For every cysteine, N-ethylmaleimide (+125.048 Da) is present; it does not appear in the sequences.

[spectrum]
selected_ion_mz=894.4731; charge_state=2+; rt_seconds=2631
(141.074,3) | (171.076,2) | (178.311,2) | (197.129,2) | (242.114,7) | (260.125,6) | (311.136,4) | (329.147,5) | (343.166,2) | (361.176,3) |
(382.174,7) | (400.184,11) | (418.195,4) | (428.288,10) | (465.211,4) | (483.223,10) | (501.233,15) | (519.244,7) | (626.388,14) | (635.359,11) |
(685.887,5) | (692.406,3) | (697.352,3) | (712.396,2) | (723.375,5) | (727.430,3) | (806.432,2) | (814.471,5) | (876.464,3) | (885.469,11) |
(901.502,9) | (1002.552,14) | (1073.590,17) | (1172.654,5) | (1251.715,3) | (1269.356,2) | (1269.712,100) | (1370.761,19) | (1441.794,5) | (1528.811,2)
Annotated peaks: y4 (428.288), y6 +PT (626.388), y7 +T (727.430), y8 +S (814.471), y9 +S (901.502), y10 +T (1002.552), y11 +A (1073.590), y12 +V (1172.654), y13 +P (1269.712), y13^2+ (635.359), y14 +T (1370.761), y14^2+ (685.887), y15 +A (1441.794), y16 +S (1528.811), b3 +SAT (260.125), b5 +SA (418.195), b6 +T (519.244), y13-H2O (1251.715), y15-H2O^2+ (712.396), y17-H2O^2+ (806.432), b3-H2O (242.114), b4-H2O (329.147), b5-H2O (400.184), b6-H2O (501.233), b8-H2O (697.352), p-H2O^2+ (885.469), int(PV) (197.129), int(TSAT) (361.176)
Sequence: SATSATPVATSSTPTPALK, 99%
PTMs: none
Theoretical neutral mass: 1786.9313 Da
Precursor error: +0.2 ppm
From protein: DUF3835 domain-containing protein (FGENESH: predicted gene_8.35, A0A0K3CF43)
Protein's organism: Rhodotorula toruloides
Specificity: one end was not made by the enzyme
Order not fixed by the main ion series: S1-T3, P14-T15, P16-K19

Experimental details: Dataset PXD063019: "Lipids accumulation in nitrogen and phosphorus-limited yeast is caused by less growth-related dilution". The study covers Yarrowia lipolytica and Rhodotorula toruloides. Proteins were digested with trypsin. The peptide ions were fragmented by HCD.